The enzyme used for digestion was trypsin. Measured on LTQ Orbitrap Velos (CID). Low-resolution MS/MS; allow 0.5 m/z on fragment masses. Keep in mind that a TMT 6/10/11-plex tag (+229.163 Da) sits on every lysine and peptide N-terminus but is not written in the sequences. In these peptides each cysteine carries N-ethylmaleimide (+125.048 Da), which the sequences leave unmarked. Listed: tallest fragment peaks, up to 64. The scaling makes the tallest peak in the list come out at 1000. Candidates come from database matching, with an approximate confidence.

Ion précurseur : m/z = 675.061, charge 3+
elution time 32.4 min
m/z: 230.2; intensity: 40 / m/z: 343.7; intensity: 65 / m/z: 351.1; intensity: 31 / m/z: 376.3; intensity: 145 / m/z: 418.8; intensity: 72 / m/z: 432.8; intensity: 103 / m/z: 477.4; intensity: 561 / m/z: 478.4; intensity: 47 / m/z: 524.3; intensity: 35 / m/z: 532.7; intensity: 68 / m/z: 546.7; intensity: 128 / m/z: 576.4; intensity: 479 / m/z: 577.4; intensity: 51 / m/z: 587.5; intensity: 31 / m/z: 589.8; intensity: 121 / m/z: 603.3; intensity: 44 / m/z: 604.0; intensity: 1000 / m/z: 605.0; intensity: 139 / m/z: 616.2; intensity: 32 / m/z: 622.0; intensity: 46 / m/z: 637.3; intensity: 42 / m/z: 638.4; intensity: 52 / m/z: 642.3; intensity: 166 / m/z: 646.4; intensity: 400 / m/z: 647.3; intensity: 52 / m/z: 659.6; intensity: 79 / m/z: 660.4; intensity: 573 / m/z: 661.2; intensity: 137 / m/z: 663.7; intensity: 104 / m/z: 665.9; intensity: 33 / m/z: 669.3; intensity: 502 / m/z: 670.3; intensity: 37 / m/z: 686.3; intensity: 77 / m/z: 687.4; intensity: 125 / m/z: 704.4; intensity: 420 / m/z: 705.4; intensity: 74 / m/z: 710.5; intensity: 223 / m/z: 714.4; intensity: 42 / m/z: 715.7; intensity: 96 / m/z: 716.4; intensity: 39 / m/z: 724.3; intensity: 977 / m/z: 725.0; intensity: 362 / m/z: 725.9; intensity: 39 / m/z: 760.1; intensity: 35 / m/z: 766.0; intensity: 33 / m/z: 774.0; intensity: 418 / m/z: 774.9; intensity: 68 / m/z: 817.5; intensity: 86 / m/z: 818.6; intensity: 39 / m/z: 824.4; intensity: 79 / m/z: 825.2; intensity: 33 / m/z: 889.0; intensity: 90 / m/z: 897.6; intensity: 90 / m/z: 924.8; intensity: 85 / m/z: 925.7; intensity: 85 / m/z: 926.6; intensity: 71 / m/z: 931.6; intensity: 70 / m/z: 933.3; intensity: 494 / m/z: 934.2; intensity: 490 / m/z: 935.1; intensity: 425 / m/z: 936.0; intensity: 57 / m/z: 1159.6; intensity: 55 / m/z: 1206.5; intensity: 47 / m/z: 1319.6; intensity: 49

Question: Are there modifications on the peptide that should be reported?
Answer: Negative.

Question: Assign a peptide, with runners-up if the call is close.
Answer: KNYCNIQVTK - firm

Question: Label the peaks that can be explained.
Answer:
* 604.0 = b5^2
* 724.3 = b7^2
* 660.4 = b6^2
* 477.4 = y2
* 669.3 = precursor-18^3
* 576.4 = y3
* 704.4 = y4
* 774.0 = b8^2
* 376.3 = y1
* 546.7 = b4^2
* 687.4 = y4-17
* 432.8 = b3^2
* 817.5 = y5
* 824.4 = b9^2
* 705.4 = y4 13C
* 931.6 = y6
* 1159.6 = y7
* 577.4 = y3 13C
* 1319.6 = b6
* 1206.5 = b5
* 478.4 = y2 13C
* 818.6 = y5 13C
* 587.5 = b1